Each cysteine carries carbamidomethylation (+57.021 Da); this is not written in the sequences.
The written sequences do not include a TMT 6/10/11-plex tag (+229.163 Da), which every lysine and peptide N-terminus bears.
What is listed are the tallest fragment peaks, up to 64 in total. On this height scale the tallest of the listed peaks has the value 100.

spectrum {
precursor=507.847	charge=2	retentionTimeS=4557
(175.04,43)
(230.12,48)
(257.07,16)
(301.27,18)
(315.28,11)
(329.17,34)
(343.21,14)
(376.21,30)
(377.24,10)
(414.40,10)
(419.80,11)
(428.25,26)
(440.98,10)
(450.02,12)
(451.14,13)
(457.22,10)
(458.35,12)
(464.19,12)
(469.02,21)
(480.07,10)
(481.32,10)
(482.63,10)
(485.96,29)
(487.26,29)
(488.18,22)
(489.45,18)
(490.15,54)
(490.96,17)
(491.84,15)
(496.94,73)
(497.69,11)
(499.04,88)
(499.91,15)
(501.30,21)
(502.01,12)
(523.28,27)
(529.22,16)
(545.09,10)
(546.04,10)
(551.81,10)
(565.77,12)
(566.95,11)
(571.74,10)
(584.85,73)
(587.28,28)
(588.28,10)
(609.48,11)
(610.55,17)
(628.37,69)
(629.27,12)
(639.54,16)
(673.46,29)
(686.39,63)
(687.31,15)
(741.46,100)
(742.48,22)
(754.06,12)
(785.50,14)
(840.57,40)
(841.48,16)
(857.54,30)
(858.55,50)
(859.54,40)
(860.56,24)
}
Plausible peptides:
1. VVTVLVR: 98%
Calculated mass: 1013.6800 Da
Cleavages seen: 6 of 6
Measured neutral mass: 1013.679 Da
Residues whose order the peaks leave open: none
Ions assigned: 175.04 -> y1; 257.07 -> y2-NH3; 301.27 -> a1; 329.17 -> b1; 428.25 -> b2; 499.04 -> parent-H2O^2; 501.30 -> a3; 529.22 -> b3; 587.28 -> y5; 588.28 -> y5 iso1; 628.37 -> b4; 629.27 -> b4 iso1; 686.39 -> y6; 687.31 -> y6 iso1; 741.46 -> b5; 742.48 -> b5 iso1; 840.57 -> b6; 841.48 -> b6 iso1

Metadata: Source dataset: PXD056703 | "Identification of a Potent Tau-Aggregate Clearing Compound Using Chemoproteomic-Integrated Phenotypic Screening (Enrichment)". The sample was taken from Homo sapiens. Sample conditions: strain: SH-SY5Y; material: cell lysate; extract: streptavidin enrichment of probe-labelled proteins. Digestion: trypsin. Acquired on Orbitrap Fusion Lumos with CID. Fragment tolerance: 0.5 m/z.